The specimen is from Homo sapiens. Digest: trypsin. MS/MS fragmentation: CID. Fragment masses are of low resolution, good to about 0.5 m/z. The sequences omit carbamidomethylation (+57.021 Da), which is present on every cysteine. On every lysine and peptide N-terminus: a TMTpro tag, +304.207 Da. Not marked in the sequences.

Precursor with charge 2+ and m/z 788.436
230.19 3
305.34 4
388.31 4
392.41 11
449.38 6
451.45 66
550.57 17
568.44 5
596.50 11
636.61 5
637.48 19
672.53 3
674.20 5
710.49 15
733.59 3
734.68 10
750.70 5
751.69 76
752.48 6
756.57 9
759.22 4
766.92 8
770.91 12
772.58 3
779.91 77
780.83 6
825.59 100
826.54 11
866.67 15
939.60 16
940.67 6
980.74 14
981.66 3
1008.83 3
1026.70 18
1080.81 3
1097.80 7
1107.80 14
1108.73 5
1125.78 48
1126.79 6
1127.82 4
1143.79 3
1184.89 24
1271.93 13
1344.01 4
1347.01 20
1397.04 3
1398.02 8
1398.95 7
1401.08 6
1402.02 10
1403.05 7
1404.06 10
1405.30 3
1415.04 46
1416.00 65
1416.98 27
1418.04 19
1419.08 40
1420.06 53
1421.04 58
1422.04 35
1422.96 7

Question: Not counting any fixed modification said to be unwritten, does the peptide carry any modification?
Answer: No, there is none to report.

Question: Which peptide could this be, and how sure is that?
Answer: SGFNDNSVK
Probability: 0.99
Close rivals: nothing close

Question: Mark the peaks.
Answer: 451.45 [y(1)] | 550.57 [y(2)] | 637.48 [y(3)] | 751.69 [y(4)] | 866.67 [y(5)] | 980.74 [y(6)] | 1184.89 [y(8)] | 392.41 [b(1)] | 449.38 [b(2)] | 596.50 [b(3)] | 710.49 [b(4)] | 825.59 [b(5)] | 939.60 [b(6)] | 1026.70 [b(7)] | 1125.78 [b(8)] | 733.59 [y(4)-H2O] | 734.68 [y(4)-NH3] | 1107.80 [b(8)-H2O] | 568.44 [a(3)] | 1097.80 [a(8)] | 779.91 [p-H2O²⁺] | 826.54 [b(5)+i] | 940.67 [b(6)+i] | 981.66 [y(6)+i] | 1126.79 [b(8)+i]

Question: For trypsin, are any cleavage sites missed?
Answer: It has none.

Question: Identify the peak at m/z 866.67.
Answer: That peak, m/z 866.67, is y(5): the last 5 residues (DNSVK), charge 1+.